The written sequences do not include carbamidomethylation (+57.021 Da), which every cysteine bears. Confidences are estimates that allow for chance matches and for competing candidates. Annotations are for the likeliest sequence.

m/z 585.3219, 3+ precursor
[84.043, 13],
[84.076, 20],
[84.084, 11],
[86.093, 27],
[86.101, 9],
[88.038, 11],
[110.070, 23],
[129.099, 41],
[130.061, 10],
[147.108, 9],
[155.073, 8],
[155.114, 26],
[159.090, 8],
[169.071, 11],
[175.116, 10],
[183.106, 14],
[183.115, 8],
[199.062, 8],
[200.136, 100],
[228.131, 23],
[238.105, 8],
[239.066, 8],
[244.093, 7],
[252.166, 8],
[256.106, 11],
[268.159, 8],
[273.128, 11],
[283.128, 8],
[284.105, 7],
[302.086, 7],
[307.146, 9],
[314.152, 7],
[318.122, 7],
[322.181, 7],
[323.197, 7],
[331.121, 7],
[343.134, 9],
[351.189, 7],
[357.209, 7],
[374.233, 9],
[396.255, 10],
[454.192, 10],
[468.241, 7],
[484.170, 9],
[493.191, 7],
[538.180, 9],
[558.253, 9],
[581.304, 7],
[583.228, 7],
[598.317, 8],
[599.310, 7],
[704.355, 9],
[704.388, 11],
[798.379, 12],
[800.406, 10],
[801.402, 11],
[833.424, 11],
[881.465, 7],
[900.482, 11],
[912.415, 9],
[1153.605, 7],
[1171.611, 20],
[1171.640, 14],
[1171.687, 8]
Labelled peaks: 374.233 = y3, 704.355 = y6, 1171.611 = y11, 228.131 = b2, 357.209 = y3-NH3, 599.310 = y5-H2O, 1153.605 = y11-H2O, 200.136 = a2, 84.043 = immonium E-H2O, 86.093 = immonium L/I, 88.038 = immonium D
Call: NINIKPGLAESQDNIK - fairly high
Modifications: none
Theoretical neutral mass: 1752.9370 Da
Neutral mass: 1752.944 Da

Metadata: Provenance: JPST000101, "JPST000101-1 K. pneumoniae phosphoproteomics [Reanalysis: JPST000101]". Derived from Klebsiella pneumoniae. Phosphoproteomics of bacteria using a phosphopeptide enrichment protocol designed to identify over 1000 phosphopeptides from a single bacterial sample, used to define serine/threonine phosphorylation motifs. Conditions of this sample: extract: phosphopeptide enrichment. Peptides were generated by digestion with trypsin. The peptides were measured on TripleTOF 5600.